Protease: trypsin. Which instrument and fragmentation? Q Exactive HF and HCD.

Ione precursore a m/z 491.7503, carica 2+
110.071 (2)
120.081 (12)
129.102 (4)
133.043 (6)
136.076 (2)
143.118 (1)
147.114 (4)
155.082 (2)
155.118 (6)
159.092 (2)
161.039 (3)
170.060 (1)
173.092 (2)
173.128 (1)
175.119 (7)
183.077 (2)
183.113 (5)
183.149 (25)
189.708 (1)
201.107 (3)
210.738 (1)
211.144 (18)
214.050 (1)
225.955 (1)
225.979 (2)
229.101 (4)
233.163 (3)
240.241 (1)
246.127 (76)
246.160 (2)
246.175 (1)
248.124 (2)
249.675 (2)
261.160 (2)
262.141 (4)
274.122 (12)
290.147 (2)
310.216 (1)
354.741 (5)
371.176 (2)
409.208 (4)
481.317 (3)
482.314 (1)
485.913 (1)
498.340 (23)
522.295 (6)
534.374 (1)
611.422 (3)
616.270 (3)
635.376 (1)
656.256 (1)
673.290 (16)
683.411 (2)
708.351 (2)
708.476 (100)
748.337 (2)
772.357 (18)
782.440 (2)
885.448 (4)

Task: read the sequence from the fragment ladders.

The precursor appears at m/z 491.7503 with charge 2+; its neutral mass is 981.486 Da.

y series, C-terminal residue first, counted from water plus a proton (19.018):
y1 175.119: +156.101 = R
y2 290.147: +115.028 = D
y? 616.270: +326.123 = a mass that would fit Y + Y
y? 673.290: +57.020 = G
y? 772.357: +99.067 = V
y? 885.448: +113.091 = L/I
What is left from the last y ion to MH+: 97.05 = P

Reading from the N-terminal end, the b series starts at a proton (1.007):
b2 211.144: +210.137 = a mass that would fit L/I + P
b3 310.216: +99.072 = V

Reading, N- to C-terminus: PLVG[326.123]DR (unresolved stretches are given as masses). Any L could be I.

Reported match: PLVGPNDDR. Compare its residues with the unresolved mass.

326.123: PND, 326.123 by calculation
Total: 981.488 Da calculated, 981.486 Da from the precursor.

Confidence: firm
Matched peaks:
| m/z | ion |
|---|---|
| 175.119 | y1 |
| 183.149 | a2 |
| 211.144 | b2 |
| 290.147 | y2 |
| 310.216 | b3 |
| 616.270 | y5 |
| 673.290 | y6 |
| 772.357 | y7 |
| 885.448 | y8 |